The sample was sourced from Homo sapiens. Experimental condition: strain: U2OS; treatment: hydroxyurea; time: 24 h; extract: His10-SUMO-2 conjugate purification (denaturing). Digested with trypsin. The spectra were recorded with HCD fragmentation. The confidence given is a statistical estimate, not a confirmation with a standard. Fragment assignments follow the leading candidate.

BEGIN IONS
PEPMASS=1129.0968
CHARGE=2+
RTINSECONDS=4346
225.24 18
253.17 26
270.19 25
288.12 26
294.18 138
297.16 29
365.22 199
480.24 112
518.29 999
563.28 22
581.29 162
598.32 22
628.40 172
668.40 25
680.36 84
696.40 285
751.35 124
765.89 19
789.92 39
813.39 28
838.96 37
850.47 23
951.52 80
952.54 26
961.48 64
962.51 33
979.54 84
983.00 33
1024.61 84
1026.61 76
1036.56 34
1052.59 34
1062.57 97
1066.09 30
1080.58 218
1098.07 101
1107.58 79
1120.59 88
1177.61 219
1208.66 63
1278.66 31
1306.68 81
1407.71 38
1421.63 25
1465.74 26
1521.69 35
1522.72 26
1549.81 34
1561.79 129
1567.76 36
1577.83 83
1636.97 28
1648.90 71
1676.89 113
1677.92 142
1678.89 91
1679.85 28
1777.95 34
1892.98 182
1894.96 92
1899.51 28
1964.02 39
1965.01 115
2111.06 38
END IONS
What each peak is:
y2	294.18
y3	365.22
y4	480.24
y5	581.29
y6	680.36
y8	850.47
y9	951.52
y11	1177.61
y12	1278.66
y14	1561.79
b2	270.19
b6	696.40
b8	979.54
b9	1080.58
b11	1306.68
b14	1577.83
b15	1676.89
b15^2+	838.96
b16	1777.95
b17	1892.98
b18	1964.02
b19	2111.06
y5-H2O	563.28
b2-NH3	253.17
b8-NH3	962.51
b9-H2O	1062.57
a6	668.40
a9	1052.59
a15	1648.90
precursor-NH3^2+	1120.59
int. ETG	288.12
Shortlist:
1. IRLSPEPWTPETGLVTDAFK	very high
Modified residues: none
Molecular formula: C104H161N25O31
Calculated monoisotopic mass: 2256.1790 Da
Precursor error: +0.0 ppm
Explained intensity: 50%
Cleavages seen: 12 of 19
Precursor neutral mass: 2256.179 Da